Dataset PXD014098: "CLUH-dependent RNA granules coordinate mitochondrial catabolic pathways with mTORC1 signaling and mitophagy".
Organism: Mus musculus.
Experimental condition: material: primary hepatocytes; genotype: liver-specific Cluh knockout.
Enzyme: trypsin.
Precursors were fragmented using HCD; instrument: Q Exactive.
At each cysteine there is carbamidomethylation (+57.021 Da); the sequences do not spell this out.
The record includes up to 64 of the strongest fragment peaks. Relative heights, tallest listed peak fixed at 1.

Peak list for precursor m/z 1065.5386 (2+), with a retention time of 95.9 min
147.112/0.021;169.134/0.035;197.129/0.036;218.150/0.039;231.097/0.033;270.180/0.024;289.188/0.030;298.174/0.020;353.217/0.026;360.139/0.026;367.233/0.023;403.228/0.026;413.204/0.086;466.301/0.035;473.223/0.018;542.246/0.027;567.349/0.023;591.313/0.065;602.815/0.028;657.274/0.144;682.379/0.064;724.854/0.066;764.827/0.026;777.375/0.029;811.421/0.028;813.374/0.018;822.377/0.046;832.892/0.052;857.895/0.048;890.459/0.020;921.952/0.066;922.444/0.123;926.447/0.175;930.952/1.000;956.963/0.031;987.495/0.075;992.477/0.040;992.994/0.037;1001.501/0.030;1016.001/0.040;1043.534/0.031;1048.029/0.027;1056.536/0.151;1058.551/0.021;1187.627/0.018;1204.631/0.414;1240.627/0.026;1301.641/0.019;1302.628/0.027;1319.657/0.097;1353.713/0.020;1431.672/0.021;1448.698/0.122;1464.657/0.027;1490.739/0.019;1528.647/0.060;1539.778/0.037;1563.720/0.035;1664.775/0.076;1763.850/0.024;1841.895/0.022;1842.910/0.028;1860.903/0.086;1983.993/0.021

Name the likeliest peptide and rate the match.
1. VGIPVTDEN[Deamidated]GTRLGESTNAAK (confidence 99%)

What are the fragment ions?
| m/z | ion |
|---|---|
| 147.11 | y(1) |
| 169.13 | int PV-CO |
| 197.13 | int PV |
| 218.15 | y(2) |
| 270.18 | b(3) |
| 289.19 | y(3) |
| 298.17 | int PVT |
| 367.23 | b(4) |
| 403.23 | y(4) |
| 413.20 | int PVTD |
| 466.30 | b(5) |
| 542.25 | int PVTDE |
| 567.35 | b(6) |
| 591.31 | y(6) |
| 602.82 | y(12)(2+) |
| 657.27 | int PVTDEN[Deamidated] |
| 682.38 | b(7) |
| 724.85 | y(14)(2+) |
| 777.38 | y(8) |
| 811.42 | b(8) |
| 832.89 | y(16)(2+) |
| 890.46 | y(9) |
| 921.95 | y(18)-H2O(2+) |
| 922.44 | y(18)-NH3(2+) |
| 926.45 | b(9) |
| 930.95 | y(18)(2+) |
| 956.96 | b(19)(2+) |
| 987.50 | y(19)(2+) |
| 992.48 | b(20)(2+) |
| 1016.00 | y(20)(2+) |
| 1056.54 | parent-H2O(2+) |
| 1204.63 | y(12) |
| 1240.63 | b(12) |
| 1301.64 | y(13)-H2O |
| 1302.63 | y(13)-NH3 |
| 1319.66 | y(13) |
| 1353.71 | b(13) |
| 1431.67 | y(14)-NH3 |
| 1448.70 | y(14) |
| 1539.78 | b(15) |
| 1563.72 | y(15) |
| 1664.78 | y(16) |
| 1763.85 | y(17) |
| 1841.90 | b(18) |
| 1842.91 | y(18)-H2O |
| 1860.90 | y(18) |
| 1983.99 | b(20) |

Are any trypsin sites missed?
1, after R12.

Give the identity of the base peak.
m/z 930.952 is identified as y(18)(2+), representing the last 18 residues (PVTDENGTRLGESTNAAK), charge 2+.